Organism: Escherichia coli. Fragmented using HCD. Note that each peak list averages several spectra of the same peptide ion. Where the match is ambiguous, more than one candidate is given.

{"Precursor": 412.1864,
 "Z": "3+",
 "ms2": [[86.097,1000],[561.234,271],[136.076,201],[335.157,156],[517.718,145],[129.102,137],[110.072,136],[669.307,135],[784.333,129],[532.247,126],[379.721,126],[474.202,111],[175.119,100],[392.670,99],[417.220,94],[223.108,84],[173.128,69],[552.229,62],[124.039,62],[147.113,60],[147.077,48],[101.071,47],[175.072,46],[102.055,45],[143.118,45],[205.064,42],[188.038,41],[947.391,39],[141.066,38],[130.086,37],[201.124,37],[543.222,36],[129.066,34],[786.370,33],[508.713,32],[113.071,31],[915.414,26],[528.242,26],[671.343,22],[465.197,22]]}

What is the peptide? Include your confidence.
ISSYDHDNQR (firm)

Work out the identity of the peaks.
[(86.097, "Imm-L/I"), (101.071, "Imm-Q"), (110.072, "Imm-H"), (136.076, "Imm-Y"), (147.077, "int(SS-CO)"), (173.128, "a2"), (175.072, "int(SS)"), (175.119, "y1"), (201.124, "b2"), (335.157, "y5++"), (392.670, "y6++"), (417.220, "y3"), (465.197, "y7-H2O++"), (474.202, "y7++"), (508.713, "y8-H2O++"), (517.718, "y8++"), (532.247, "y4"), (552.229, "y9-H2O++"), (561.234, "y9++"), (669.307, "y5"), (784.333, "y6"), (947.391, "y7")]

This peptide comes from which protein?
Xanthine-guanine phosphoribosyltransferase (gpt, P0A9M5), residues 60 to 69.

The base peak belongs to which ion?
What appears at m/z 86.097 is Imm-L/I, namely the immonium ion of leucine or isoleucine.

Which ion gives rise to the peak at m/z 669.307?
The peak at m/z 669.307 comes from y5, that is, the last 5 residues (HDNQR), charge 1+.